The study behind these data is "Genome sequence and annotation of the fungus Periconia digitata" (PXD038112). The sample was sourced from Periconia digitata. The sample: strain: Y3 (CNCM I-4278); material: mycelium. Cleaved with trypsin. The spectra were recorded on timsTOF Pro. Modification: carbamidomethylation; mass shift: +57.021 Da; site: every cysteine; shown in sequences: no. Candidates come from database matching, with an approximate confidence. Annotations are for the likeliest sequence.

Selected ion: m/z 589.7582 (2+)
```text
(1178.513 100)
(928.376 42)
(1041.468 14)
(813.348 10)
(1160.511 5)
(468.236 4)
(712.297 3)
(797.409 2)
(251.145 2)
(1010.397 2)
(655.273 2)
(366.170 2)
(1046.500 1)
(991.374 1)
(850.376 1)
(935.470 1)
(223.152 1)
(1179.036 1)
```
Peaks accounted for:
m/z 813.348: y7
m/z 928.376: y8 +D
m/z 1041.468: y9 +I
m/z 251.145: b2 +HI
m/z 366.170: b3 +D
m/z 655.273: b6 +TGM
m/z 712.297: b7 +G
m/z 223.152: a2
m/z 1178.513: precursor
ID: HIDTGMGYER - 90%
Precursor mass error: -14.2 ppm
Share of listed intensity explained: 90%
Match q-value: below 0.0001
From protein: Alanine--tRNA ligase (ALA1, A0A9W4U9F2)
Protein positions: 343-352
Neutral mass: 1177.502 Da
Order not fixed by the main ion series: T4-M6, Y8-R10